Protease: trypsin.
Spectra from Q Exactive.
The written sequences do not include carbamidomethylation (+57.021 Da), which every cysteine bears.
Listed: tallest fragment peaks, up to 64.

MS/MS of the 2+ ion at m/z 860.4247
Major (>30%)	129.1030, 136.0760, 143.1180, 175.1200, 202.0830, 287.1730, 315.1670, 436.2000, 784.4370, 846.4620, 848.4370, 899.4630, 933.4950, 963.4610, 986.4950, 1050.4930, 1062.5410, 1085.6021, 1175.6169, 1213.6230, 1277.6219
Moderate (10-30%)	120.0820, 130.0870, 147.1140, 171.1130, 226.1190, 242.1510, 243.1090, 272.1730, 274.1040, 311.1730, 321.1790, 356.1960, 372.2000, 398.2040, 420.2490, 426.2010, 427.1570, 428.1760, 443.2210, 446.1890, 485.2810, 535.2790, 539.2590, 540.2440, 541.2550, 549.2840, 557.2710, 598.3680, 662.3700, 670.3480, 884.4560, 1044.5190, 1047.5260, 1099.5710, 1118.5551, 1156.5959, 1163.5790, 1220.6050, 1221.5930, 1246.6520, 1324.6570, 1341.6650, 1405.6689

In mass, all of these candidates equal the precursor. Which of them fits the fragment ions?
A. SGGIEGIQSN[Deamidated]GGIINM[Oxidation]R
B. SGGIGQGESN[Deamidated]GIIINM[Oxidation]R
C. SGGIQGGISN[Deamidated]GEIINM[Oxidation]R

Choice C, SGGIQGGISN[Deamidated]GEIINM[Oxidation]R.

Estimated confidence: confident, 99%
Peak identities: 175.12 [y1] | 436.20 [y3] | 549.28 [y4] | 662.37 [y5] | 848.44 [y7] | 963.46 [y8] | 1050.49 [y9] | 1163.58 [y10] | 1220.61 [y11] | 1277.62 [y12] | 1405.67 [y13] | 202.08 [b3] | 315.17 [b4] | 557.27 [b7] | 372.20 [y3-CH4SO] | 598.37 [y5-CH4SO] | 784.44 [y7-CH4SO] | 899.46 [y8-CH4SO] | 986.50 [y9-CH4SO] | 1156.60 [y11-CH4SO] | 1213.62 [y12-CH4SO] | 426.20 [b5-NH3] | 539.26 [b7-H2O] | 540.24 [b7-NH3] | 287.17 [a4] | 243.11 [int(QGG)] | 356.20 [int(GGIQ)]